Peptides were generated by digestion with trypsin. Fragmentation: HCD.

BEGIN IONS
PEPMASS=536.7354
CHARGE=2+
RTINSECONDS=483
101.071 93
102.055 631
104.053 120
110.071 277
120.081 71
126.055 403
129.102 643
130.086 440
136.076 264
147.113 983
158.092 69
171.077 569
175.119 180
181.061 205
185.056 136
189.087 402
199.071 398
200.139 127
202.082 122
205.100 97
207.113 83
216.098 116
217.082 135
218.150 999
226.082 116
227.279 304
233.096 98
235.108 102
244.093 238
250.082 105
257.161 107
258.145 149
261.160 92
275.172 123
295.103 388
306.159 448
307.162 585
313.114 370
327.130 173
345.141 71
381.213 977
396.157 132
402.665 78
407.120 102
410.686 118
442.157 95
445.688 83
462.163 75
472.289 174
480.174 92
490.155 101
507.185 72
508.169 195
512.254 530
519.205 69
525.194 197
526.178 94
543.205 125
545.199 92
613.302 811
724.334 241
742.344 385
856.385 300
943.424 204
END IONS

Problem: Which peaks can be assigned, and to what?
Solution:
147.113  y1
218.150  y2
381.213  y3
512.254  y4
613.302  y5
742.344  y6
856.385  y7
943.424  y8
217.082  b2
129.102  y1-18
130.086  y1-17
200.139  y2-18
724.334  y6-18
199.071  b2-18
313.114  b3-18
442.157  b4-18
543.205  b5-18
102.055  a1
189.087  a2
202.082  internal SN
205.100  internal TM-28
207.113  internal YA-28
216.098  internal NE-28
226.082  internal NE-18
233.096  internal TM
235.108  internal YA
244.093  internal NE
327.130  internal NET-18
345.141  internal NET
396.157  internal TMY
104.053  imm(M)
136.076  imm(Y)

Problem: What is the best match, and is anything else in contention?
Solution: ESNETMYAK [firm]

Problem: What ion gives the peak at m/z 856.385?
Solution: The peak at m/z 856.385 is the ion y7, which here means the last 7 residues (NETMYAK), charge 1+.